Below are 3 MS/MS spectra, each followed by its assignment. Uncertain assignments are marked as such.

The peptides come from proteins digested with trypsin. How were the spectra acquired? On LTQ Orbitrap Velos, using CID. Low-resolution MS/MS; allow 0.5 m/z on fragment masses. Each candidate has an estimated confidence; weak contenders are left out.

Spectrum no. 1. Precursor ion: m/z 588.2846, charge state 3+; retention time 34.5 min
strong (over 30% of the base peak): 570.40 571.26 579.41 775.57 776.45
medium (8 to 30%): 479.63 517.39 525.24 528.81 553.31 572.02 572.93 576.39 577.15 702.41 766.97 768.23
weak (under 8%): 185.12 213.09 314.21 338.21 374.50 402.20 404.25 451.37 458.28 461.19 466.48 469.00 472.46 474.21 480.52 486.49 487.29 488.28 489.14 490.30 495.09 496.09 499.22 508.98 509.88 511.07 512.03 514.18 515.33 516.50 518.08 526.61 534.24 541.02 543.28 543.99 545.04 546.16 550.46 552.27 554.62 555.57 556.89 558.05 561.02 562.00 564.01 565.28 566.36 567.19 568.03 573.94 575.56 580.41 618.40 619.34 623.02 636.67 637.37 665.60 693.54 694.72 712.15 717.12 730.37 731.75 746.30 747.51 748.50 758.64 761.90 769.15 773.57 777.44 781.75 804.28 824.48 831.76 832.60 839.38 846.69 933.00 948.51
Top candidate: VLFGREEGQQQ[Deamidated]GEER - 35%; or VLFGREEGQ[Deamidated]QQGEER - 25%; or VLFGREEGQQ[Deamidated]QGEER - 25%
The fragments leave the site open.
Measured neutral mass: 1761.832 Da
Interpreted peaks for the leading candidate: 490.30 y4 | 619.34 y5 | 775.57 y13 2+ | 213.09 b2 | 572.93 b10 2+ | 766.97 y13-H2O 2+ | 702.41 b6 or y12 2+

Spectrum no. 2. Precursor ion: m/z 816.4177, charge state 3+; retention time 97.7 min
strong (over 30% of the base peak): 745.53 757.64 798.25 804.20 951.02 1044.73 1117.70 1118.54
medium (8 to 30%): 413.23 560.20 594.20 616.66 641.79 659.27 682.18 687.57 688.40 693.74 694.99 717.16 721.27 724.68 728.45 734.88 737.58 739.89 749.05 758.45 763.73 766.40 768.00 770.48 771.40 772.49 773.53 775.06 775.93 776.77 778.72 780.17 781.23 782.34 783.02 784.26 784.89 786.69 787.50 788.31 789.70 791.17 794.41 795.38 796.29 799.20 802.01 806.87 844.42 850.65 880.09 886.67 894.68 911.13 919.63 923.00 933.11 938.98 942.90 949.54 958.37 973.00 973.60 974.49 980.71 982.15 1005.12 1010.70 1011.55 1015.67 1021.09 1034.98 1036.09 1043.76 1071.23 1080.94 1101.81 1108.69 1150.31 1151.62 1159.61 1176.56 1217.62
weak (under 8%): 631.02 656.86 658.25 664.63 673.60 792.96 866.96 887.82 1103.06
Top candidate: VLFGEEEEQRQQEGVIVELSK picked at isotope +1 - 90%
Measured neutral mass: 2446.231 Da (M+1 peak)
Interpreted peaks: 688.40 y6 | 787.50 y7 | 844.42 y8 | 973.60 y9 | 757.64 y13 2+ | 886.67 y15 2+ | 951.02 y16 2+ | 1015.67 y17 2+ | 1117.70 y19 2+ | 745.53 y19 3+ | 804.20 b7 | 1217.62 b10 | 673.60 b11 2+ | 737.58 b12 2+ | 802.01 b13 2+ | 880.09 b15 2+ | 658.25 b6-NH3 | 792.96 b13-H2O 2+ | 974.49 y9 13C

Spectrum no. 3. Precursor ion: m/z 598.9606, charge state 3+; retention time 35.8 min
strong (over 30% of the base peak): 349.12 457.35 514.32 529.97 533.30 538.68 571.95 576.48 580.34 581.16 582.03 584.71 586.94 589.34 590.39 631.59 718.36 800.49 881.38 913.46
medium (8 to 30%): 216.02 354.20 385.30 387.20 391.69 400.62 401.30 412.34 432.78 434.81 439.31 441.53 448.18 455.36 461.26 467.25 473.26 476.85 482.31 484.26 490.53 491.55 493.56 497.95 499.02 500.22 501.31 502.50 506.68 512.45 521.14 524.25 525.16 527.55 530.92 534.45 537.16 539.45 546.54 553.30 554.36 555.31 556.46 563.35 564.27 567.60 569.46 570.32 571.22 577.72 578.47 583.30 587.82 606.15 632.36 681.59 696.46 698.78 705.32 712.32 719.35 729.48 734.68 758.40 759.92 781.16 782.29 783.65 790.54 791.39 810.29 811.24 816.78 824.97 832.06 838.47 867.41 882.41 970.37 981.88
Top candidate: TGERGDIALYNAEQEK picked at isotope +1 - 99%
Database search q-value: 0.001
Measured neutral mass: 1793.860 Da (M+1 peak)
Interpreted peaks: 533.30 y4 | 718.36 y6 | 881.38 y7 | 497.95 y8 2+ | 501.31 b5 | 800.49 b8 | 913.46 b9 | 457.35 b9 2+ | 538.68 b10 2+ | 631.59 b12 2+ | 759.92 b14 2+ | 387.20 y3-NH3 | 484.26 b5-NH3 | 712.32 b7-NH3 | 529.97 b10-H2O 2+ | 586.94 b11-H2O 2+ | 534.45 y4 13C | 882.41 y7 13C